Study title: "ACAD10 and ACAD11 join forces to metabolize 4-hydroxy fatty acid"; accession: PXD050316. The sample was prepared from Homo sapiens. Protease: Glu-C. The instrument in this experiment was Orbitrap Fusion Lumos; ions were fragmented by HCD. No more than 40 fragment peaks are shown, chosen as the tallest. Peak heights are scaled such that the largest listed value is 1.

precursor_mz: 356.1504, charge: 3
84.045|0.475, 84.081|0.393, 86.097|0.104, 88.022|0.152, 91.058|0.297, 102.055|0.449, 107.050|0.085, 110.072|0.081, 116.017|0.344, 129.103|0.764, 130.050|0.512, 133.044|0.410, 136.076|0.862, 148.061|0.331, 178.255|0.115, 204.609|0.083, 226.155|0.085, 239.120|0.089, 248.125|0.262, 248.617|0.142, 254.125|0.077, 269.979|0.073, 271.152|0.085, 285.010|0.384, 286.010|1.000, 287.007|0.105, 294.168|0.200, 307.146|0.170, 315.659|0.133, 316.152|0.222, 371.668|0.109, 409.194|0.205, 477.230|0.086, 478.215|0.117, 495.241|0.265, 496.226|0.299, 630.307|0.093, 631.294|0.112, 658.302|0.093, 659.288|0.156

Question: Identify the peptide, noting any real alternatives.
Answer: {"RHNSYTC(+57.02)E": "confident, 99%"}

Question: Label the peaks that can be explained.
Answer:
  84.05 E-H2O immonium
  102.06 E immonium
  110.07 H immonium
  130.05 y1-H2O+
  133.04 C(cam) immonium
  136.08 Y immonium
  148.06 y1+
  204.61 b3++
  239.12 b4-H2O++
  248.13 b4++
  294.17 b2+
  371.67 b6-NH3++
  477.23 b4-H2O+
  478.22 b4-NH3+
  495.24 b4+
  630.31 a5+
  658.30 b5+

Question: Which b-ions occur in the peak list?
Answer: b2, b3, b4 and b5.

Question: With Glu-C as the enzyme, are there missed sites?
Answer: Zero.

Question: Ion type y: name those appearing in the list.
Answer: y1.